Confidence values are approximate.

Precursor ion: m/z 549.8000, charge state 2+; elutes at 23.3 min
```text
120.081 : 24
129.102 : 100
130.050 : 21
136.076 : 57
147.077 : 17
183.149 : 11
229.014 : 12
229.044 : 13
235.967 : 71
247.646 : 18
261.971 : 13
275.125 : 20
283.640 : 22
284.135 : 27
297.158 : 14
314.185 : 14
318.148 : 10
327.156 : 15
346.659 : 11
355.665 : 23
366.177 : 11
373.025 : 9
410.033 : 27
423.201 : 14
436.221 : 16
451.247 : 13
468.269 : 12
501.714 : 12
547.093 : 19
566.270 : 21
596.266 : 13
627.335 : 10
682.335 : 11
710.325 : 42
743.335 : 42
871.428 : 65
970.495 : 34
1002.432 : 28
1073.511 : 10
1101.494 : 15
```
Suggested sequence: KVKFEERY
Assignment confidence: 0.99
Molecular formula: C51H79N13O14
Mass error: -1.4 ppm
Cleavages seen: 4 of 7
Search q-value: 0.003
Protein: Large ribosomal subunit protein eL27 (RPL27, P61353)
Organism: Homo sapiens
Neutral mass: 1097.585 Da
Stretches of unproven order: E5-Y8
Assigned peaks:
* 120.081 = F immonium
* 136.076 = Y immonium
* 436.221 = y(6)^2
* 596.266 = y(4)
* 743.335 = y(5)
* 871.428 = y(6)
* 970.495 = y(7)

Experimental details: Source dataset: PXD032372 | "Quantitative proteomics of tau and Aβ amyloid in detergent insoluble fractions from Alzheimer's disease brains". The sample comes from Homo sapiens. Sample details: material: frontal cortex; clinical group: Alzheimer's disease. The peptides come from proteins digested with Lys-N. MS/MS on Orbitrap Eclipse, fragmentation by HCD.